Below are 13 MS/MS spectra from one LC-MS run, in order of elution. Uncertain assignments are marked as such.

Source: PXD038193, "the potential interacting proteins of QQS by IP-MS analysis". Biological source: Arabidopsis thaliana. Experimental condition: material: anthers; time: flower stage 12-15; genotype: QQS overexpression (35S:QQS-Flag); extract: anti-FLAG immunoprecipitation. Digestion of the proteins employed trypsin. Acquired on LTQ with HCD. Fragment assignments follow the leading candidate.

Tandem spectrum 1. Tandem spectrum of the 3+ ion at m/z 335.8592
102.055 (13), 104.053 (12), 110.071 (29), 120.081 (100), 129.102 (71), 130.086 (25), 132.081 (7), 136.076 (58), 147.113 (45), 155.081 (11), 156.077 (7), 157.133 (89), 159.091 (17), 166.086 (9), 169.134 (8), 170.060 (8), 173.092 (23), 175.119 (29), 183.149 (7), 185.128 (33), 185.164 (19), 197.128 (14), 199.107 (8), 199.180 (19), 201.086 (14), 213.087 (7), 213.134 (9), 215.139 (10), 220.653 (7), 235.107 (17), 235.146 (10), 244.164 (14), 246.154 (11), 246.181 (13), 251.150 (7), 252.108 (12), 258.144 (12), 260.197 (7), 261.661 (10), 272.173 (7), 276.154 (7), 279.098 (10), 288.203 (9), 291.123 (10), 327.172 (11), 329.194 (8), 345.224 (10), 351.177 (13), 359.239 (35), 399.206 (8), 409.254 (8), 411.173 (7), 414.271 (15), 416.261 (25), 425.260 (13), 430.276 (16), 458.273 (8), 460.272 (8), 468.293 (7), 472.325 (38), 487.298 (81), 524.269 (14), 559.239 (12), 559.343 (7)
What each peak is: imm. E (102.055); y1-H2O (129.102); y1-NH3 (130.086); imm. Y (136.076); y1 (147.113); y2-H2O (258.144); y2 (276.154)
Peptide: LKPDYLEK
Confidence in the match: doubtful
Runners-up: AIYDIPSVK [doubtful]

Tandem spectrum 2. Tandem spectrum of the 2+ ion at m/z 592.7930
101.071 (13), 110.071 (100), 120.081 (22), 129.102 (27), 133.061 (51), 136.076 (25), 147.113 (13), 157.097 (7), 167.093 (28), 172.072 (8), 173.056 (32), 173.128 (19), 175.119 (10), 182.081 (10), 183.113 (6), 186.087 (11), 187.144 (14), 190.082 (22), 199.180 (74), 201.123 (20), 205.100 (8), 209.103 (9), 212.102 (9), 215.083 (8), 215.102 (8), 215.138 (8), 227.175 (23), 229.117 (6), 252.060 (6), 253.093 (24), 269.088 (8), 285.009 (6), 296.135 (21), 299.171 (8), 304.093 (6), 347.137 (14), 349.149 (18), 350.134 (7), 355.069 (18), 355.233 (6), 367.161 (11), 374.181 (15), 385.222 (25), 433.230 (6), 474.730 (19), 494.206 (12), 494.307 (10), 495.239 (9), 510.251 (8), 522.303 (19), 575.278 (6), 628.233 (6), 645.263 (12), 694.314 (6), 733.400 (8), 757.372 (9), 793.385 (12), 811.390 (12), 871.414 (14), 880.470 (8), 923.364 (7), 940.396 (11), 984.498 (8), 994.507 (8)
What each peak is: imm. H (110.071); imm. F (120.081); b2 (253.093); a3 (296.135); y3 (374.181); b9++ (474.730); b10++ (510.251); b7-H2O (694.314); b8-H2O (793.385); b8 (811.390)
Peptide: HDATVSTVHAF
Confidence in the match: tentative

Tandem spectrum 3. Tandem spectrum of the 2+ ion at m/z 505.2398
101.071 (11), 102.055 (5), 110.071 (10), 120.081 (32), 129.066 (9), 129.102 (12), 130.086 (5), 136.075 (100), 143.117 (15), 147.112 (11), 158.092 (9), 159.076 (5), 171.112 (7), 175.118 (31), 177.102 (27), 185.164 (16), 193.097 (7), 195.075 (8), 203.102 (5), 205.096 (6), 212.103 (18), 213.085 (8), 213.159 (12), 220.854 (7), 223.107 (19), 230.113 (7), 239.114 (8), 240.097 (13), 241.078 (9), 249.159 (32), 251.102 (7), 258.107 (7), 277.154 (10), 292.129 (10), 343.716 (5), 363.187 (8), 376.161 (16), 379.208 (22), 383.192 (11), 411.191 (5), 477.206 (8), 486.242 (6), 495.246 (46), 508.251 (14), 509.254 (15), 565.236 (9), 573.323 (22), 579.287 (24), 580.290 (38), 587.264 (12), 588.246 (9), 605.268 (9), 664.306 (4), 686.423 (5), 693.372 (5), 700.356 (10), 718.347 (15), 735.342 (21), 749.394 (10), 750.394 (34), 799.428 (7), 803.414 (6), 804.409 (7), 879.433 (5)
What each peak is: a2 (101.071); imm. H (110.071); b2 (129.066); imm. Y (136.075); b3 (292.129); y3 (376.161); y4 (477.206); y5-NH3 (588.246); y5 (605.268); y6 (718.347)
Peptide: AGYLQTHGY
Confidence in the match: fairly confident
Chemical formula: C46H64N12O14
Precursor error: -1.4 ppm
Bonds covered: 5 of 8
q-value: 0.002

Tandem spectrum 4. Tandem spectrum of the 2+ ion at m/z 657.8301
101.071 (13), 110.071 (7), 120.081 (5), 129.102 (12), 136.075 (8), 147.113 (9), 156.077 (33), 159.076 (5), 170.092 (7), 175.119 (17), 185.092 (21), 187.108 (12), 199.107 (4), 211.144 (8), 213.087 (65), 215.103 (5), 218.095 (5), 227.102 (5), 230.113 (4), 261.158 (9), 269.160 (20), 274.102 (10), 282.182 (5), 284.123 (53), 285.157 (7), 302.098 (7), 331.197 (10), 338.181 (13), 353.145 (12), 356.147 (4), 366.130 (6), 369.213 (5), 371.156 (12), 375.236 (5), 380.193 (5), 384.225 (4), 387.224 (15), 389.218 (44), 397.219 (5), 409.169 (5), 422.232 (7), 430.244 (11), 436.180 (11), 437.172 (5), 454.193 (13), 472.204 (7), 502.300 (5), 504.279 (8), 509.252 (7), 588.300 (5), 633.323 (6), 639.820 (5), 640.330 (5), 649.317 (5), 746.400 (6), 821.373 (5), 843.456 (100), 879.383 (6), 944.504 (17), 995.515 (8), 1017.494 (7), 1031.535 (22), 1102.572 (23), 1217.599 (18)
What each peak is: AS internal (159.076); y1 (175.119); a2 (185.092); TP internal (199.107); PI internal (211.144); b2 (213.087); DAS internal (274.102); b3 (284.123); b4-H2O (353.145); b4 (371.156); y3 (375.236); y7++ (422.232); b5-H2O (454.193); b5 (472.204); y4 (504.279); y5 (633.323); parent-NH3++ (649.317); y6 (746.400); y7 (843.456); y8 (944.504); y9 (1031.535); y10 (1102.572); y11 (1217.599)
Peptide: PDASTPIEETVR
Confidence in the match: confident
Chemical formula: C55H91N15O22
Precursor error: -0.5 ppm
Bonds covered: 10 of 11
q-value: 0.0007

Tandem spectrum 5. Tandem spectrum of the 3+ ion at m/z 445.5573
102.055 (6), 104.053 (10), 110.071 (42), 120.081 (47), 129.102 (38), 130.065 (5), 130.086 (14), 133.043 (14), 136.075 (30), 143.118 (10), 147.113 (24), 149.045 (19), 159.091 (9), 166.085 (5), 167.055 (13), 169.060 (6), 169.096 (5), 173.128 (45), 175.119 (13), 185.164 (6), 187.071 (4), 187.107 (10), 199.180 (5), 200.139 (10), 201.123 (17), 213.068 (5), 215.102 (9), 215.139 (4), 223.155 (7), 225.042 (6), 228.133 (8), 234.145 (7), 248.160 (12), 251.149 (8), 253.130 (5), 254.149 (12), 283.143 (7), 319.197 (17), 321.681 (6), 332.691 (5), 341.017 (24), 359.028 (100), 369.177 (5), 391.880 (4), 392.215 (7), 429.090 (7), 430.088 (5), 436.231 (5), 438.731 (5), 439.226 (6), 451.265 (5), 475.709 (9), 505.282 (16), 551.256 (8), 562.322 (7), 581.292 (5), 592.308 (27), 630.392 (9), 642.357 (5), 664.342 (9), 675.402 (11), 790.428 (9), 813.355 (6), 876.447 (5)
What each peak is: imm. H (110.071); y1-H2O (129.102); y1-NH3 (130.086); a1 (133.043); imm. Y (136.075); y1 (147.113); y2 (234.145); y6++ (321.681); y11+++ (391.880); y4 (392.215); y8++ (438.731); y6 (642.357); y8 (876.447)
Peptide: C[+57.0215]PSIAYHLTGSK as its M+1 isotope
Confidence in the match: leaning
Runners-up: SLPNRDTETSSK [doubtful]

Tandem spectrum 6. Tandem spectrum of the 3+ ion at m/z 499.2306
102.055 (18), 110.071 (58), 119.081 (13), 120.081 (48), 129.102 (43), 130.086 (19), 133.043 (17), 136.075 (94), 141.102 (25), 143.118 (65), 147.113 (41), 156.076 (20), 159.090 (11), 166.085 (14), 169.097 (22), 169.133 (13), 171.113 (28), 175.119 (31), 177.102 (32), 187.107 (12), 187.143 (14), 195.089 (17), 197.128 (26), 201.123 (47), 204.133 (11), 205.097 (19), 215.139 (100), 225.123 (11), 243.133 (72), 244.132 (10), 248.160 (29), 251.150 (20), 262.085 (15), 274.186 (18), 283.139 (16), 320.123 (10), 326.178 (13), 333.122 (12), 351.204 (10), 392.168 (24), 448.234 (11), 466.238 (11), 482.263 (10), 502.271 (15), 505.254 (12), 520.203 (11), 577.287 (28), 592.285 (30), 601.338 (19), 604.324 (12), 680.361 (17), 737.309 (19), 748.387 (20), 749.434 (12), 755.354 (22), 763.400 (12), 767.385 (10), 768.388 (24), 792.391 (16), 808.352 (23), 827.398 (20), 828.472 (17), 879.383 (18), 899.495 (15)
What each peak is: imm. E (102.055); imm. H (110.071); imm. C(cam) (133.043); y1 (156.076); y2-H2O (195.089); a2 (215.139); b2-H2O (225.123); b2 (243.133); y3 (326.178); TC[+57.0215]A internal (333.122); y6 (577.287); y7 (737.309); y8 (808.352); y9 (879.383)
Peptide: IEITC[+57.0215]AAC[+57.0215]GGHLGH
Confidence in the match: confident
Chemical formula: C61H98N20O20S2
Precursor error: -0.5 ppm
Bonds covered: 7 of 13
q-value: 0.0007

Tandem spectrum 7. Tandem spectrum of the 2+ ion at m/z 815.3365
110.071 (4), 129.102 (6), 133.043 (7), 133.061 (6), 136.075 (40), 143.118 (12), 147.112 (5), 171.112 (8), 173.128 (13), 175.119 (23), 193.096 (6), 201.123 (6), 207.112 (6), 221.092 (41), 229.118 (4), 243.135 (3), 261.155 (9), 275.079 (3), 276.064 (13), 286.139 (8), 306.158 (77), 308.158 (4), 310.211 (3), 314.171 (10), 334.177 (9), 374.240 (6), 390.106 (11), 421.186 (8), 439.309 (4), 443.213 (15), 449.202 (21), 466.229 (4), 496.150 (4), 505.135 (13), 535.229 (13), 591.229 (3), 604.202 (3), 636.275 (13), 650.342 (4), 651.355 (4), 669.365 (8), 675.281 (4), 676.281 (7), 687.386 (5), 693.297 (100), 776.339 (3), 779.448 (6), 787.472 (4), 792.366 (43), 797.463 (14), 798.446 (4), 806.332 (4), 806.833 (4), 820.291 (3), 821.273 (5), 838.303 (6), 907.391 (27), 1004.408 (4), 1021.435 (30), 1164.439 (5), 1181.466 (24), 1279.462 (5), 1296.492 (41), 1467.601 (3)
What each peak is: imm. C(cam) (133.043); imm. Y (136.075); GI-CO internal (143.118); GI internal (171.112); y1 (175.119); a2 (193.096); ID-CO internal (201.123); b2 (221.092); ID internal (229.118); C[+57.0215]N internal (275.079); DC[+57.0215] internal (276.064); GID internal (286.139); y2 (306.158); b3 (334.177); DC[+57.0215]N internal (390.106); y3 (421.186); b4 (449.202); DC[+57.0215]ND internal (505.135); y4 (535.229); y5 (636.275); y6-H2O (675.281); y6 (693.297); y7 (792.366); parent-H2O++ (806.332); parent-H2O++ M+1 (806.833); b7-H2O (820.291); b7-NH3 (821.273); b7 (838.303); y8 (907.391); y9-NH3 (1004.408); y9 (1021.435); y10-NH3 (1164.439); y10 (1181.466); y11-NH3 (1279.462); y11 (1296.492)
Peptide: YGIDC[+57.0215]NDVGTNDMR
Confidence in the match: confident
Chemical formula: C64H100N20O26S2
Precursor error: +1.6 ppm
Bonds covered: 12 of 13
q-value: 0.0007

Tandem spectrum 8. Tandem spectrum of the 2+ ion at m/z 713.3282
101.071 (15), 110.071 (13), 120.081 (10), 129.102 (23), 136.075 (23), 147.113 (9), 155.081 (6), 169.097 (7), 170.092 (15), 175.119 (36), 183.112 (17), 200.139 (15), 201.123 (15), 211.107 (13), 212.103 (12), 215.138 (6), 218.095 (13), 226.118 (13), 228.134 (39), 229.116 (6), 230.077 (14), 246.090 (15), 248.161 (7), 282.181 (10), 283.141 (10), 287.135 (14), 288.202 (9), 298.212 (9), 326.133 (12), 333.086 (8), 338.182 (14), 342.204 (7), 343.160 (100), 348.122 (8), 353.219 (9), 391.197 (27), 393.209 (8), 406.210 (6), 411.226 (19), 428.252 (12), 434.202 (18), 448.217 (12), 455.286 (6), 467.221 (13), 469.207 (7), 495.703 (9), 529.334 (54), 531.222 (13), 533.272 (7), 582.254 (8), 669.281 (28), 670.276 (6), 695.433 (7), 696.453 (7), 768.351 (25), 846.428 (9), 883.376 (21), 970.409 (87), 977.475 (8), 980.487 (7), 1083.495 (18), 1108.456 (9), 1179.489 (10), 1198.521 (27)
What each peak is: imm. Y (136.075); y1 (175.119); IS-H2O internal (183.112); a2 (200.139); IS internal (201.123); b2-NH3 (211.107); b2 (228.134); DI internal (229.116); ND internal (230.077); b3-NH3 (326.133); y2 (338.182); b3 (343.160); y3 (467.221); y4 (582.254); y5 (669.281); y6 (768.351); y7 (883.376); y8 (970.409); y9 (1083.495); y10 (1198.521)
Peptide: LNDISDVSDEYR
Confidence in the match: confident
Chemical formula: C59H92N16O25
Precursor error: -0.1 ppm
Bonds covered: 10 of 11
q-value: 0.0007

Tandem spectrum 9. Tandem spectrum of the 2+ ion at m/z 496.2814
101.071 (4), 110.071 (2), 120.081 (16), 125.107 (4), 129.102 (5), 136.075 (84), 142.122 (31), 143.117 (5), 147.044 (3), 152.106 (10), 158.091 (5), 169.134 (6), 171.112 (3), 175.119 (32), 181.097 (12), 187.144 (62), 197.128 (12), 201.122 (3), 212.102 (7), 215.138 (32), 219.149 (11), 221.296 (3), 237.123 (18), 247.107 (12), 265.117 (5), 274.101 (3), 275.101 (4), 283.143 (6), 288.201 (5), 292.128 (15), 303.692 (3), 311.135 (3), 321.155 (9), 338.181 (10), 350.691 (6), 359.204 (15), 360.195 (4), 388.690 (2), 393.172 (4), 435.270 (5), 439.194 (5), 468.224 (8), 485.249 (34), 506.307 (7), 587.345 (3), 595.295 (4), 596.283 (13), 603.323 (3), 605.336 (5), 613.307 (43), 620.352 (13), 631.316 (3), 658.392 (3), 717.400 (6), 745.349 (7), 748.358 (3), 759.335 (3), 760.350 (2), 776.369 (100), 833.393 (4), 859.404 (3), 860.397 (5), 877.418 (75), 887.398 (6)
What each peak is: imm. Y (136.075); a2 (143.117); y1-NH3 (158.091); b2 (171.112); y1 (175.119); y2 (288.201); y5 (587.345); y6 (658.392)
Peptide: VAYAEGLIR
Confidence in the match: tentative

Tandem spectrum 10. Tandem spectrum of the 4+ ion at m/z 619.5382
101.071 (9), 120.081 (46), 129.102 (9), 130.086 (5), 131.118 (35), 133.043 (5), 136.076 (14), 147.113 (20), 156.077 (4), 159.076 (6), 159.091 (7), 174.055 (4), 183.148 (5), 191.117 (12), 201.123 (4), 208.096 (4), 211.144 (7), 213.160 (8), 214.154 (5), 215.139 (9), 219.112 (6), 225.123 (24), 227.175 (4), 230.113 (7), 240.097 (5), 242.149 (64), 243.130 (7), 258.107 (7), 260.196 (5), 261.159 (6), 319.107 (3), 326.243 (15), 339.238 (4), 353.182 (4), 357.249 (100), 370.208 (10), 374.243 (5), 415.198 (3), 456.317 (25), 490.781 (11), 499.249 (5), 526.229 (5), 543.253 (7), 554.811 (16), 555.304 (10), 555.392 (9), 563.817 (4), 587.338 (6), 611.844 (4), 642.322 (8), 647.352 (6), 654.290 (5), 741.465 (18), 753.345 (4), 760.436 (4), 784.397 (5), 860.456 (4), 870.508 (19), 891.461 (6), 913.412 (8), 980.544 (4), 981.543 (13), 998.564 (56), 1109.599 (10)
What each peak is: imm. F (120.081); y1-H2O (129.102); y1-NH3 (130.086); imm. C(cam) (133.043); imm. Y (136.076); y1 (147.113); a2 (191.117); b2 (219.112); y5++ (261.159); y7-H2O (647.352); y9 (891.461); y16++ (913.412)
Peptide: FATGC[+57.0215]IFEYDDKHPEGSGIGFK
Confidence in the match: tentative

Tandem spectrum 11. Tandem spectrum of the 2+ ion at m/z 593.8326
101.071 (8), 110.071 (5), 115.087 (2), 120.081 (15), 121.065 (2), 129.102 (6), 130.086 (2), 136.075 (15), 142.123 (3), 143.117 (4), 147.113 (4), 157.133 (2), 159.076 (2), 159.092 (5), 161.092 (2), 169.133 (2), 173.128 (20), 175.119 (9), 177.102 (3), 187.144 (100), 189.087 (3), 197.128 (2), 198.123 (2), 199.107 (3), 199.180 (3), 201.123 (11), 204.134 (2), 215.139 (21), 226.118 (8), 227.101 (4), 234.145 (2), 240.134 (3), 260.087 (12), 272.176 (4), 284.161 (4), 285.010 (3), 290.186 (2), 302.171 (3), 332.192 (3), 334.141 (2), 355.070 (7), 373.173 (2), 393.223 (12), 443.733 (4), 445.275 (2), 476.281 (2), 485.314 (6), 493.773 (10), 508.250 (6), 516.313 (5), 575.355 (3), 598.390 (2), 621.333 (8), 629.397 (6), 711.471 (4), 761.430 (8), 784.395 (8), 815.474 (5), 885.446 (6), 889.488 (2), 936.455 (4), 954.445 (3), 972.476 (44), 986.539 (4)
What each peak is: imm. Q (101.071); imm. W (159.092); a2 (173.128); y1 (175.119); b2 (201.123); y4 (476.281); y8++ (493.773); y5 (575.355); y6 (761.430); y7 (889.488); y8 (986.539)
Peptide: SLPQWVLTSR
Confidence in the match: fairly confident
Chemical formula: C54H87N15O15
Precursor error: +0.0 ppm
Bonds covered: 6 of 9
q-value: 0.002

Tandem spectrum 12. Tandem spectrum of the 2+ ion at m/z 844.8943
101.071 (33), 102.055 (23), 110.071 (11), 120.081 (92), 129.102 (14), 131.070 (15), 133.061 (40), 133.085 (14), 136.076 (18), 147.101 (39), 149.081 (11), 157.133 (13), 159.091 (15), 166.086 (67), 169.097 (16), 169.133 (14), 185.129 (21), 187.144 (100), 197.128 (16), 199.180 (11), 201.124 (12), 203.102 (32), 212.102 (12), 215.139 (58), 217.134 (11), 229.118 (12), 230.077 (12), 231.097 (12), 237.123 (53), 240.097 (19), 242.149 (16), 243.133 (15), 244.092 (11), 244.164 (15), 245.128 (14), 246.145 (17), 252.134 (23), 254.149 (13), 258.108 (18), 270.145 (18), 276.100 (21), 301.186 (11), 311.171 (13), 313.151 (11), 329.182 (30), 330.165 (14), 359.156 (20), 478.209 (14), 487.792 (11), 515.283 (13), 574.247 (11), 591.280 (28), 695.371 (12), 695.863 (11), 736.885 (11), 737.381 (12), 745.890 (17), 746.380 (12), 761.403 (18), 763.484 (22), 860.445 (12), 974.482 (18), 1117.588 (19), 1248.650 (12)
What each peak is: imm. Q (101.071); imm. E (102.055); imm. F (120.081); y1 (166.086); a2 (187.144); b2-H2O (197.128); b2 (215.139); y2 (237.123); b3 (330.165); TEQ internal (359.156); b5-NH3 (574.247); b5 (591.280)
Peptide: TIDNFFNETEQLAF
Confidence in the match: leaning

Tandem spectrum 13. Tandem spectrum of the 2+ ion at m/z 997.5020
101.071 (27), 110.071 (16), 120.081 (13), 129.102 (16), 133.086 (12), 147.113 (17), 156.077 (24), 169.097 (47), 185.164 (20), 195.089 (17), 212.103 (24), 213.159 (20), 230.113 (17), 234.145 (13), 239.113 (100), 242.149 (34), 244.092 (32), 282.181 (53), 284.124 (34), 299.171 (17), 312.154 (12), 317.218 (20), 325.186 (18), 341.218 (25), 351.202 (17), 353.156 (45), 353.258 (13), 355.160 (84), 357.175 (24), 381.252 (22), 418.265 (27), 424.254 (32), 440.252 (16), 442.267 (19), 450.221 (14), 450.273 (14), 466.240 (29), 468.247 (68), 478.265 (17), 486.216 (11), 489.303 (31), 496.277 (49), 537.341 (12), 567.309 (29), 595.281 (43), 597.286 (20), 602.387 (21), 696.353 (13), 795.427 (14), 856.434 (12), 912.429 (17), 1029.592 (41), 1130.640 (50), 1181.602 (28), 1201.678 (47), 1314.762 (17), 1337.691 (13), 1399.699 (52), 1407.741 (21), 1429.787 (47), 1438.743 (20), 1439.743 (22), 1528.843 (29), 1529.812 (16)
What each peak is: a1 (101.071); imm. H (110.071); y1 (156.077); b2 (244.092); b3 (357.175); b4 (486.216); y6-H2O (696.353); y8 (856.434); y14 (1407.741)
Peptide: QDIETPGLANVAATVMNLH
Confidence in the match: doubtful
Runners-up: THNLEPYFESFINNLR [doubtful]